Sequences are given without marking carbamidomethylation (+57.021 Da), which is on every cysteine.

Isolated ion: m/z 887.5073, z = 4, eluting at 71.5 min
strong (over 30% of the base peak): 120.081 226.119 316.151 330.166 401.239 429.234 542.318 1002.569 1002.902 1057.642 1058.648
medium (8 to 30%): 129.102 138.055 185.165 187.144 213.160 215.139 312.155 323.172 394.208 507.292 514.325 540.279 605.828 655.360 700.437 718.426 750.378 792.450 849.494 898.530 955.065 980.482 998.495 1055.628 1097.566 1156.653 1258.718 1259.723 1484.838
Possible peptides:
* ITDVIPPQAINEFTVLVLVNTIYFKGLWKSK (90%)
Chemical formula: C170H268N38O44; Monoisotopic mass: 3545.9902 Da; Precursor mass error: +2.8 ppm; Intensity explained: 64%; Protein: Antithrombin-III (SERPINC1, P41361); Location: 231-261; Protein's organism: Bos taurus; Neutral mass: 3546.000 Da; Residues the ladder does not order: I1-T2, P6-V15, V17-L18, N20-I22, Y23-K25, G26-K31
Peak identities:
  120.081 imm. F
  129.102 y1-18
  187.144 a2
  215.139 b2
  312.155 b3-18
  316.151 int. TDV
  323.172 int. PPQ
  330.166 b3
  394.208 int. PPQA
  401.239 a4
  429.234 b4
  507.292 int. PPQAI
  514.325 a5
  542.318 b5
  718.426 y6
  792.450 y13^2
  898.530 y15^2
  955.065 y16^2
  1002.569 y26^3
  1002.902 y26^3 13C
  1156.653 y9
  1484.838 y12

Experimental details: The study covers Homo sapiens and Mycobacterium tuberculosis H37Rv. Experimental condition: material: exhaled breath condensate; extract: total protein, trypsin digest. Proteins were proteolysed with trypsin. MS used: Q Exactive HF-X.